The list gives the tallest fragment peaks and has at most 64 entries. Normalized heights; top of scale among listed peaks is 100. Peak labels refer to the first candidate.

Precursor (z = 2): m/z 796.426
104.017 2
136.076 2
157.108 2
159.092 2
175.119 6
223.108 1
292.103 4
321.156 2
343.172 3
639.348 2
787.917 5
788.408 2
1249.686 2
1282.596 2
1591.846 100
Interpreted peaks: 175.119 [y1] | 639.348 [y5] | 1249.686 [y11] | 343.172 [b3] | 157.108 [y1-H2O] | 321.156 [y2-NH3] | 787.917 [parent-NH3^2+] | 1591.846 [parent] | 136.076 [Imm-Y]
Peptide: RGEGPTLIETISYR - 0.60

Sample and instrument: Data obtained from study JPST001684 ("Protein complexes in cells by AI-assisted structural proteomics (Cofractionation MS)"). Sample from Bacillus subtilis subsp. subtilis str. 168. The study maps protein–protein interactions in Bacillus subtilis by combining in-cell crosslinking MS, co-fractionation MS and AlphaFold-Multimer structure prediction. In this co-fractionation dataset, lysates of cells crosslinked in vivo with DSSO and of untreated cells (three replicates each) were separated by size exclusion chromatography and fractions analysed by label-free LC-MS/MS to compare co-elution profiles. Conditions of this sample: strain: 168. Cleavage enzyme: trypsin. MS used: Q Exactive.